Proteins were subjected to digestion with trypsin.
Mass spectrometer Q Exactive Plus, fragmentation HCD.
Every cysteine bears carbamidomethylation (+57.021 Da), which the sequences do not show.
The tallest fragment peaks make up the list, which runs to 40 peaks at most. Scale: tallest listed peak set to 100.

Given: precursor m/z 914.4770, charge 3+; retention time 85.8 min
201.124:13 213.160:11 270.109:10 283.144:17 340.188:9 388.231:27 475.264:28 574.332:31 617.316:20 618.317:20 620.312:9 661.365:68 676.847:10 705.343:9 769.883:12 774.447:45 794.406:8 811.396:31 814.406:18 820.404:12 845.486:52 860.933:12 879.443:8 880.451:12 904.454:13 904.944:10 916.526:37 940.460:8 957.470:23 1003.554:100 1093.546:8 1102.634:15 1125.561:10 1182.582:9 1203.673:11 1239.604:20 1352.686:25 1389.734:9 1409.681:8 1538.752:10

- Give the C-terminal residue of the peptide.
  R, that is, arginine.

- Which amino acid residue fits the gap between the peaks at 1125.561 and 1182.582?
  The gap equals 57.021 and corresponds to glycine (G), which has a residue mass of 57.021.

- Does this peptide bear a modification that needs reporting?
  The answer is no.

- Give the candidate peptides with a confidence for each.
  VITVEDHYPAGGIGETVSAALSVSGGVR, 99%

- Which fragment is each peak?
  201.124 → internal-TV
213.160 → b2
388.231 → y4
475.264 → y5
574.332 → y6
661.365 → y7
676.847 → b13++
769.883 → b15++
774.447 → y8
794.406 → b7
811.396 → b16-H2O++
820.404 → b16++
845.486 → y9
860.933 → b17-H2O++
904.454 → b18-H2O++
916.526 → y10
957.470 → b8
1003.554 → y11
1102.634 → y12
1125.561 → b10
1182.582 → b11
1203.673 → y13
1239.604 → b12
1352.686 → b13
1389.734 → y15
1538.752 → b15

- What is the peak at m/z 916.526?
  You are looking at y10 at m/z 916.526, which corresponds to the last 10 residues (AALSVSGGVR), charge 1+.